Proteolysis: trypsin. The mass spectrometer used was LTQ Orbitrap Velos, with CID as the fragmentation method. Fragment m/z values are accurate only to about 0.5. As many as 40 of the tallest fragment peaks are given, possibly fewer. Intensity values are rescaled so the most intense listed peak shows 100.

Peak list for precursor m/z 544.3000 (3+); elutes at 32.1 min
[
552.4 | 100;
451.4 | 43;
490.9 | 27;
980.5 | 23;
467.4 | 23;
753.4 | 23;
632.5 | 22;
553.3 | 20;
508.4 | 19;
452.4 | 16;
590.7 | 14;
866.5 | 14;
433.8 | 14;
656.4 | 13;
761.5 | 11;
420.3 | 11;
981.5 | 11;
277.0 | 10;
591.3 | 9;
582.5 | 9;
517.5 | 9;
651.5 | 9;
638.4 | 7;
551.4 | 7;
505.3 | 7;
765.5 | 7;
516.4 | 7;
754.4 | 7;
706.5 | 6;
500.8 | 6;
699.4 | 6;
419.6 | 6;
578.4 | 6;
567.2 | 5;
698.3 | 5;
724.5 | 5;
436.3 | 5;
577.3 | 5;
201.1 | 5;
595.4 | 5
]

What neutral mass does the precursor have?
First m/z − 1.00728, then × 3: 1629.878 Da.

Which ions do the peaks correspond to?
y_2++: 277.0
b_5++: 433.8
y_1: 451.4
b_6++: 490.9
y_2: 552.4
y_2 iso1: 553.3
b_2: 567.2
y_8++ or b_8++: 590.7
b_3: 638.4
y_3: 651.5
b_4: 753.4
b_4 iso1: 754.4
y_4: 765.5
b_5: 866.5
b_6: 980.5
b_6 iso1: 981.5

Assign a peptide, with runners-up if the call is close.
[iTRAQ8plex]-M[Oxidation]DADINVTK[iTRAQ8plex]
Probability correct: 0.99